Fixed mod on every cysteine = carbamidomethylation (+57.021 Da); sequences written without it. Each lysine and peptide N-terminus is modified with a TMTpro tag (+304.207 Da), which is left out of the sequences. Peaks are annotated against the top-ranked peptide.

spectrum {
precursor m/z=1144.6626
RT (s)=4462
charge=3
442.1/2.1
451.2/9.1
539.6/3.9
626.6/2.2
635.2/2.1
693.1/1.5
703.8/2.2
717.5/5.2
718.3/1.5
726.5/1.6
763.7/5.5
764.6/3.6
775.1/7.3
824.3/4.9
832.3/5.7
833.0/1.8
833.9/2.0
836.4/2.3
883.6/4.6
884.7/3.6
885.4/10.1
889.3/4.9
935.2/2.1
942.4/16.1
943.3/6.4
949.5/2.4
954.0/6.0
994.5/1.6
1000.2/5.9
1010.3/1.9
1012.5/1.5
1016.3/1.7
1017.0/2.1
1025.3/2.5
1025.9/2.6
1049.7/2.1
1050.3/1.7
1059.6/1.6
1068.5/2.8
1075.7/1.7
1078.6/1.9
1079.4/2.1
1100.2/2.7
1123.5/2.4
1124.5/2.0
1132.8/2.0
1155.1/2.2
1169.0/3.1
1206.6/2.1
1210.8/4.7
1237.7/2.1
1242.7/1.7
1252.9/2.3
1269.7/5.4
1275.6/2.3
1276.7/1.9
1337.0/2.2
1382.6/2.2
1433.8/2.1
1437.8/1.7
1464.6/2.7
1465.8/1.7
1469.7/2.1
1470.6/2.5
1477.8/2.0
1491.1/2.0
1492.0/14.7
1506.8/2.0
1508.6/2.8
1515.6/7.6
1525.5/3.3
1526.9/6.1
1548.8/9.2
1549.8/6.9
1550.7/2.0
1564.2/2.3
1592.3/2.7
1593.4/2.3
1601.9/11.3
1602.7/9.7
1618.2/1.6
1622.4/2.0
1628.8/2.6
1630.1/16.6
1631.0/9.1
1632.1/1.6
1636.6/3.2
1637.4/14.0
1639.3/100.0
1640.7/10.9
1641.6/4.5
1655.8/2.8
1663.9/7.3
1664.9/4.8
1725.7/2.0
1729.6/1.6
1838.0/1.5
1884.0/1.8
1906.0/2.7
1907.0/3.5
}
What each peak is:
ion	m/z
y1 +K	451.2
y2 +K	883.6
y5 +EQE	1269.7
y8 +GSL	1526.9
y9 +E	1655.8
y10^2 +L	885.4
y11 +D	1884.0
y11^2	942.4
y12^2 +D	1000.2
y13^2 +V	1049.7
b2 +VK	836.4
b3 +L	949.5
b5 +EQ	1206.6
b7 +QV	1433.8
b7^2	717.5
b8 +D	1548.8
b9 +D	1663.9
b11 +LE	1906.0
b16^2	1210.8
b8 iso1	1549.8
b9 iso1	1664.9
b11 iso1	1907.0
Potential peptides:
  VKLEQQVDDLEGSLEQEKK, probability 99%
Mods: only the fixed ones
Error: -0.2 ppm
Intensity explained: 24%
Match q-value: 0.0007
Order taken from the database: V1-K2, E4-Q5, G12-L14, E15-Q16

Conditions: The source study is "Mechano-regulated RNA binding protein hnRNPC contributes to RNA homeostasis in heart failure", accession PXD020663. Sample source (organism): Homo sapiens. The digest was prepared with trypsin. Run on Orbitrap Fusion Lumos, fragmented with CID. Fragment tolerance: 0.5 m/z.